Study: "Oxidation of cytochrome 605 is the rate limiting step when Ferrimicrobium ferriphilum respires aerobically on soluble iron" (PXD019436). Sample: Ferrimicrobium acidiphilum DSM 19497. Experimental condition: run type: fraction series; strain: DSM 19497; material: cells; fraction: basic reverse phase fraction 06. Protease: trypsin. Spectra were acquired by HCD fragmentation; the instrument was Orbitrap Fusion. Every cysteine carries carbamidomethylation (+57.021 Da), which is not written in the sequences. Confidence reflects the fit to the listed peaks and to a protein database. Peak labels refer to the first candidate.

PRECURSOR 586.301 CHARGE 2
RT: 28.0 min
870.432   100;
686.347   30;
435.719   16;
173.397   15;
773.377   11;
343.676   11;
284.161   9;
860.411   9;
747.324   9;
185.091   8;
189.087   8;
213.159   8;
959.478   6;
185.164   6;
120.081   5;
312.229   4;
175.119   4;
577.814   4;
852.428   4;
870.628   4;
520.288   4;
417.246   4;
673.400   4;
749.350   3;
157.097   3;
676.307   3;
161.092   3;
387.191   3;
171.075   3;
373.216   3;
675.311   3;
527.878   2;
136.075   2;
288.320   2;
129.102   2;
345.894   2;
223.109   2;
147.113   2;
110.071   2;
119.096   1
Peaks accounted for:
* 157.10 = int PS-CO
* 161.09 = a2
* 171.08 = b2-H2O
* 175.12 = y1
* 185.09 = int PS
* 189.09 = b2
* 284.16 = b3-H2O
* 343.68 = y6++
* 387.19 = y7++
* 417.25 = y3
* 435.72 = y8++
* 686.35 = y6
* 773.38 = y7
* 852.43 = y8-H2O
* 870.43 = y8
Assignment: TSIPSPGDLER - secure
Theoretical neutral mass: 1170.5881 Da
Cleavages seen: 6 of 10
Source protein: Chorismate synthase (aroC, A0A0D8FU65)
Taxon: Ferrimicrobium acidiphilum
Precursor neutral mass: 1170.587 Da
Order not shown by the fragments: T1-S2, P6-D8, L9-E10
Another precursor seems to contribute: LVVIAEADDAR, charge 2, m/z 586.32; its peaks: b2 213.16, b3 312.23, y7 747.32, y8 860.41, y9 959.48